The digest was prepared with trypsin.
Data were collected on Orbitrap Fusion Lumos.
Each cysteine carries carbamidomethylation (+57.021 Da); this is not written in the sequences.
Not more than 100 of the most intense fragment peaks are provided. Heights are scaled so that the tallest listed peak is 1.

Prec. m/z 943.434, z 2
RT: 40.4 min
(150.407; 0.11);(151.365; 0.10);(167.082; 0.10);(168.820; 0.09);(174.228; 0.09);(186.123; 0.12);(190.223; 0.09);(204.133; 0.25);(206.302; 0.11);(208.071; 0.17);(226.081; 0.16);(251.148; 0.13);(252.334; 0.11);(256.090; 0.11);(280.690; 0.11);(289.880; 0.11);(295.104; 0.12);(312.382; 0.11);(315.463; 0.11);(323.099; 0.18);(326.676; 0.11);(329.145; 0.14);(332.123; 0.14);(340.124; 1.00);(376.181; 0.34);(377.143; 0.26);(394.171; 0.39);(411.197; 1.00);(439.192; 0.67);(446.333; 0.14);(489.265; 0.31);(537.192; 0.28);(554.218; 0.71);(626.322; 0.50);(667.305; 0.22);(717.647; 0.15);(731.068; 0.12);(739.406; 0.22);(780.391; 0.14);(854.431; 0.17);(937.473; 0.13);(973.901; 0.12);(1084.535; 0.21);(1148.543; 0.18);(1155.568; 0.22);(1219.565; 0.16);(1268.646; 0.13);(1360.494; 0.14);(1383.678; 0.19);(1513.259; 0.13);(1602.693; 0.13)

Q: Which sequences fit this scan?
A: (pyro)-QNNVDLAFM(ox)DIHLGDGK, probability 99%

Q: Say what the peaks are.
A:
ion	m/z
a4	411.197
b3	340.124
b5	554.218
b4	439.192
y6	626.322
y4	376.181
y5	489.265
b5-NH3	537.192
y2	204.133
y11-CH4SO	1155.568
y7	739.406
b6	667.305
y10-CH4SO	1084.535
y13-CH4SO	1383.678
b3-NH3	323.099
y10	1148.543
b2-H2O	208.071
y8	854.431
b2	226.081
y11	1219.565
NVD internal	329.145
y9-CH4SO	937.473
IH internal	251.148
y2-H2O	186.123

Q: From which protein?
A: Two component transcriptional regulator, LytTR family (Fjoh_4674, A5FAU0), residues 46 to 62.

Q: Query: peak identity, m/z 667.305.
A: Identity of m/z 667.305: b6 - the first 6 residues (QNNVDL), charge 1+.

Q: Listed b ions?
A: b2, b3, b4, b5 and b6.

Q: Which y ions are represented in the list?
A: y2, y4, y5, y6, y7, y8, y10 and y11.